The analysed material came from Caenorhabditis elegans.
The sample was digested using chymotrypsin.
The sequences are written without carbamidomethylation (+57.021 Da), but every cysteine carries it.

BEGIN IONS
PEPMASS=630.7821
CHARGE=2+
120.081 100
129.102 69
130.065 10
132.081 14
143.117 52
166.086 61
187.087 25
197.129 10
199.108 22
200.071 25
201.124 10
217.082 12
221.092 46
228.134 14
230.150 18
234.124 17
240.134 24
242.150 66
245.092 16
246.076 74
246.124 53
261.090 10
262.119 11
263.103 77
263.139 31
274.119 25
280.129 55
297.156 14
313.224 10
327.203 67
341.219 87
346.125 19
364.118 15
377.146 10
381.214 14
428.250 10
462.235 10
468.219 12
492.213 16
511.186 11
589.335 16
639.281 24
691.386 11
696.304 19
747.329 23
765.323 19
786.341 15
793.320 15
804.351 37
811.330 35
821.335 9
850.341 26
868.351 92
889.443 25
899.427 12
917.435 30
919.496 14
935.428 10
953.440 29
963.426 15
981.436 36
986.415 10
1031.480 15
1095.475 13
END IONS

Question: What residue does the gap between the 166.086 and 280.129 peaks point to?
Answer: The spacing comes out at 114.043. That corresponds to asparagine (N), residue mass 114.043.

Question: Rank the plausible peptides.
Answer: KSM(ox)EFGDGINF
P(correct): 0.99

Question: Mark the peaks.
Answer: 120.081 (immonium F) | 868.351 (b8) | 263.103 (y2-17) | 166.086 (y1) | 280.129 (y2) | 804.351 (b8-64) | 981.436 (b9) | 811.330 (b7) | 917.435 (b9-64) | 953.440 (a9) | 850.341 (b8-18) | 639.281 (b5) | 747.329 (b7-64) | 199.108 (b2-17) | 696.304 (b6) | 492.213 (b4) | 963.426 (b9-18) | 793.320 (b7-18) | 1031.480 (b10-64) | 364.118 (internal SM(ox)E) | 1095.475 (b10) | 511.186 (internal SM(ox)EF) | 262.119 (y2-18) | 377.146 (internal FGDG)

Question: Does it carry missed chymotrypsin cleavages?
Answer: 1 missed: after F5.